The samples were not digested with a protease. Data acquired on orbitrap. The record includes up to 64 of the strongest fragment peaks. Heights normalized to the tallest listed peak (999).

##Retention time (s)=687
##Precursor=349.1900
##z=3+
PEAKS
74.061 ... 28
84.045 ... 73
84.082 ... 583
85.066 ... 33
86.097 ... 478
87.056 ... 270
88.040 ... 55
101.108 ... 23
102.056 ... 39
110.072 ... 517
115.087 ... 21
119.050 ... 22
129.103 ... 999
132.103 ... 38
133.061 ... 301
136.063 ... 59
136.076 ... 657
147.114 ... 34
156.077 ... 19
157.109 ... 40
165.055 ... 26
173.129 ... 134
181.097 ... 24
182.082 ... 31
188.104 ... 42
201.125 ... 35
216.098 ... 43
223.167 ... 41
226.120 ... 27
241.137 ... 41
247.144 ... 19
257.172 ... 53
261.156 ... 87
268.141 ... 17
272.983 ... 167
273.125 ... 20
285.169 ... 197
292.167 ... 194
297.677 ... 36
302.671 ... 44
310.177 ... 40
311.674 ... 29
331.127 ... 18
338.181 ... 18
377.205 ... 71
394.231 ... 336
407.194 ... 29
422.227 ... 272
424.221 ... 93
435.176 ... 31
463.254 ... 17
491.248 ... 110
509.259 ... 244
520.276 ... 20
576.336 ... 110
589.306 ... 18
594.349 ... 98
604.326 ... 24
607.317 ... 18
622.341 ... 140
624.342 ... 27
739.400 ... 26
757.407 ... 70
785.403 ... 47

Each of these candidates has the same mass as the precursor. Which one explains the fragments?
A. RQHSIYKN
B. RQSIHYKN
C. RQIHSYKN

Best fit: A
b and y ion matches: 10 for A, 7 for B and 7 for C.

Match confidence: firm
Peaks accounted for: 84.05: Q-NH3 immonium, 84.08: K-NH3 immonium, 86.10: L/I immonium, 87.06: N immonium, 101.11: K immonium, 110.07: H immonium, 133.06: y1, 136.08: Y immonium, 173.13: int(SI-CO), 201.13: int(SI), 257.17: a2, 261.16: y2, 268.14: b2-NH3, 285.17: b2, 292.17: int(YK), 302.67: b5-H2O²⁺, 311.67: b5²⁺, 338.18: int(HSI), 394.23: a3, 407.19: y3-NH3, 422.23: b3, 424.22: y3, 491.25: b4-H2O, 509.26: b4, 520.28: y4-NH3, 594.35: a5, 604.33: b5-H2O, 607.32: y5-NH3, 622.34: b5, 624.34: y5, 757.41: a6, 785.40: b6